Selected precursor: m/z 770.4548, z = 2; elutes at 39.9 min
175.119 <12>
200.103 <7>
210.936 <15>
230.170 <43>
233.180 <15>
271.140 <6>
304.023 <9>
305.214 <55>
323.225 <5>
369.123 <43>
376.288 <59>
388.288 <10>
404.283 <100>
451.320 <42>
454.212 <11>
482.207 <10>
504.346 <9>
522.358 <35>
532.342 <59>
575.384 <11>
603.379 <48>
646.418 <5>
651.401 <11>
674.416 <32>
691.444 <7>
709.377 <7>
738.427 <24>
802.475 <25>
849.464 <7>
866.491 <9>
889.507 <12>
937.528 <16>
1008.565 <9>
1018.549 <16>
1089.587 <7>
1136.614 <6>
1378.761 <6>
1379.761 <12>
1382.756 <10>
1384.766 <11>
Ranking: {"(+304.21)-VQAAQSEAK(+304.21)": "99%"}
Modified residues: a TMTpro tag on the N-terminus and a TMTpro tag on K9
Calculated mass: 1538.8914 Da
Error: +2.4 ppm
Matched intensity: 73%
Bonds covered: 8 of 8
Protein: MICOS complex subunit Mic60 (Immt, Q3KR86)
Position in protein: 297-305
Species: Rattus norvegicus
Matched peaks:
m/z 404.283: b1
m/z 532.342: b2
m/z 376.288: a1
m/z 305.214: tag ion
m/z 603.379: b3
m/z 451.320: y1
m/z 522.358: y2
m/z 674.416: b4
m/z 802.475: b5
m/z 738.427: y4
m/z 937.528: y6
m/z 1018.549: b7
m/z 889.507: b6
m/z 651.401: y3
m/z 575.384: a3
m/z 1008.565: y7
m/z 504.346: a2
m/z 866.491: y5
m/z 849.464: y5-NH3
m/z 200.103: internal QA
m/z 1089.587: b8
m/z 271.140: internal QAA
m/z 1136.614: y8
m/z 646.418: a4

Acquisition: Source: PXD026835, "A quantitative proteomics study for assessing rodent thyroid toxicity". The biological source of the sample is Rattus norvegicus. Sample details: strain: Wistar (RjHan:WI), male; material: liver; fraction: 1. The digestion used trypsin. Acquisition: HCD on Q Exactive HF.